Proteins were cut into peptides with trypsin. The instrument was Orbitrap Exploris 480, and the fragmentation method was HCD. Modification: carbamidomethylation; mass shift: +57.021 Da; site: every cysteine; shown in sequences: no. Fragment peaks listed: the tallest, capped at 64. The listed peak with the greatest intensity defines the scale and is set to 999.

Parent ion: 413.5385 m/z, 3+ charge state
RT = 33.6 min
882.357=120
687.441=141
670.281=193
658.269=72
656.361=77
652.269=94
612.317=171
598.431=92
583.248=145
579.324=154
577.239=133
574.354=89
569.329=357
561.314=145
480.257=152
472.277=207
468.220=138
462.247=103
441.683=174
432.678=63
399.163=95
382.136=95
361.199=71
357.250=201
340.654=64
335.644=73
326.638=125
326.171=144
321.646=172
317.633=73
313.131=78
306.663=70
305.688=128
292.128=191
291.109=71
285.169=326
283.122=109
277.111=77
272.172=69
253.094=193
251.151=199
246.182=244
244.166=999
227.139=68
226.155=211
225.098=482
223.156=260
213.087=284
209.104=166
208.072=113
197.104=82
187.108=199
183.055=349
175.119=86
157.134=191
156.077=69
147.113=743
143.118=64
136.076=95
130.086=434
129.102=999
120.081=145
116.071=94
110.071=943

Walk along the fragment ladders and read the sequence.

A precursor at m/z 413.5385 with charge 3+ means a neutral mass of 1237.594 Da.

y ions in order from the C-terminus, measured from water plus a proton (19.018):
y1 147.113: +128.095 = K
y2 244.166: +97.053 = P
y3 357.250: +113.084 = L/I
y4 472.277: +115.027 = D
y5 569.329: +97.052 = P
y6 656.361: +87.032 = S
Mass difference, last y ion to MH+: 582.24 = a gap, left open

b series, N-terminal end first, starting from the mass of a proton (1.007):
b2 225.098: +224.091 = a gap, perhaps H + S
b4 468.220: +243.122 = a gap, perhaps D + K, or R + S
b5 583.248: +115.028 = D
b6 670.281: +87.033 = S
b8 882.357: +212.076 = a gap, perhaps D + P
From the end of the b ladder to the whole peptide (MH+, less water): 338.23 = a gap, left open

What the steps support is {224.091}{243.122}DSPDLPK; they leave the rest open. Each L may be isoleucine.

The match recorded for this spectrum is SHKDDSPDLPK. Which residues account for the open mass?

224.091: SH, 224.091 by calculation
243.122: KD, 243.122 by calculation
Total: 1237.594 Da calculated, 1237.594 Da from the precursor.

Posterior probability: 99%
Peak identities: 110.071 [H immonium] | 129.102 [y1-18] | 130.086 [y1-17] | 147.113 [y1] | 197.104 [a2] | 213.087 [PD internal] | 225.098 [b2] | 226.155 [y2-18] | 227.139 [y2-17] | 244.166 [y2] | 283.122 [b5-18^2] | 285.169 [y5^2] | 292.128 [b5^2] | 326.171 [PDL internal] | 326.638 [b6-18^2] | 335.644 [b6^2] | 357.250 [y3] | 432.678 [b8-18^2] | 441.683 [b8^2] | 468.220 [b4] | 472.277 [y4] | 569.329 [y5] | 583.248 [b5] | 652.269 [b6-18] | 656.361 [y6] | 670.281 [b6] | 882.357 [b8]